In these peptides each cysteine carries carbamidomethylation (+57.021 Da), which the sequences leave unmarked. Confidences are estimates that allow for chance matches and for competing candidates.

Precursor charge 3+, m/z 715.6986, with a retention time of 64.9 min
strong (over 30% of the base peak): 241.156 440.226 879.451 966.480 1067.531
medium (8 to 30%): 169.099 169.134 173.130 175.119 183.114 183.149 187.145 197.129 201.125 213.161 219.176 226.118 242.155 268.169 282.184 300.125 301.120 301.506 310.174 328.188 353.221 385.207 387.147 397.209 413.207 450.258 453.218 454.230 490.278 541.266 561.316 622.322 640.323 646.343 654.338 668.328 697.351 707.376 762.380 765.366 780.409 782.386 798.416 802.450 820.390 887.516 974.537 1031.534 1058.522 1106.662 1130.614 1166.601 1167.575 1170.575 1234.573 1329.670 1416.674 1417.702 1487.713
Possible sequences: {"(+27.99)-VISSGSVASYVTSPQGFQFR": "75%"}
Identified fragments: 173.130 internal-IS-28, 175.119 y1, 183.114 internal-IS-18, 201.125 internal-IS, 213.161 a2, 226.118 internal-PQ, 241.156 b2, 310.174 b3-18, 328.188 b3, 385.207 internal-VTSP, 397.209 b4-18, 440.226 y7^2+, 454.230 b5-18, 541.266 b6-18, 654.338 y5, 765.366 y6-17, 879.451 y7, 966.480 y8, 1067.531 y9, 1166.601 y10, 1329.670 y11

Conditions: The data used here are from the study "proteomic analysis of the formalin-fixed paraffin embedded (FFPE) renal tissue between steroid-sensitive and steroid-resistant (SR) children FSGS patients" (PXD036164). The origin of the sample is Homo sapiens. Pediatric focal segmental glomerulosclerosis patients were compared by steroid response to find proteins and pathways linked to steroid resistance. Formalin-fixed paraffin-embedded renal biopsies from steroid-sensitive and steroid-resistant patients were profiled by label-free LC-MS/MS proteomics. The sample: material: kidney biopsy, formalin-fixed paraffin-embedded; clinical group: focal segmental glomerulosclerosis (children). The proteins were cleaved with trypsin. The fragmentation method was HCD, and the measurements were made on Q Exactive HF.